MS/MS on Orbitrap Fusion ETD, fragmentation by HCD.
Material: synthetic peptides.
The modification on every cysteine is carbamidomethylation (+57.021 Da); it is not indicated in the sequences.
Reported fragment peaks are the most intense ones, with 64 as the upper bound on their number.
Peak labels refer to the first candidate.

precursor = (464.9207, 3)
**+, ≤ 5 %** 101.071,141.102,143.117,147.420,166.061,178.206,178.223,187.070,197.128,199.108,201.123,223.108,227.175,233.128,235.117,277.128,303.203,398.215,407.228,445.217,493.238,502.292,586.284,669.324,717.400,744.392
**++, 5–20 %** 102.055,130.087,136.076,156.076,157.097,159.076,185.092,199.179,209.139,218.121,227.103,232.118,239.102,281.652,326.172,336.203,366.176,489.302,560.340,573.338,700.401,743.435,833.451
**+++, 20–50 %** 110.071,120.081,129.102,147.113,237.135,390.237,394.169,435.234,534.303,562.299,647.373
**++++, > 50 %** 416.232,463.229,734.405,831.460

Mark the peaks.
  147.113 y1
  303.203 y3
  390.237 y4
  489.302 y5
  560.340 y6
  647.373 y7
  734.405 y8
  831.460 y9
  416.232 y9^2
  366.176 b3
  233.128 b4^2
  562.299 b5
  281.652 b5^2
  129.102 y1-H2O
  130.087 y1-NH3
  407.228 y9-H2O^2
  102.055 a1
  201.123 a2
  534.303 a5
  157.097 internal GV
  159.076 internal SA
  185.092 internal PS
  197.128 internal VP
  209.139 internal VH-CO
  237.135 internal VH
  336.203 internal VHV
  110.071 immonium H

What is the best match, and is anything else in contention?
EVHVPPSSAVSGVK 0.99

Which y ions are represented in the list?
y1, y3, y4, y5, y6, y7, y8 and y9.

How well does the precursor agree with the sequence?
The theoretical value, m/z 464.9209, yields a relative error of -0.4 ppm.

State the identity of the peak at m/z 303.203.
mz=303.203; ion=y3; description=the last 3 residues (GVK), charge 1+

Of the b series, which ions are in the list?
b3, b4 and b5.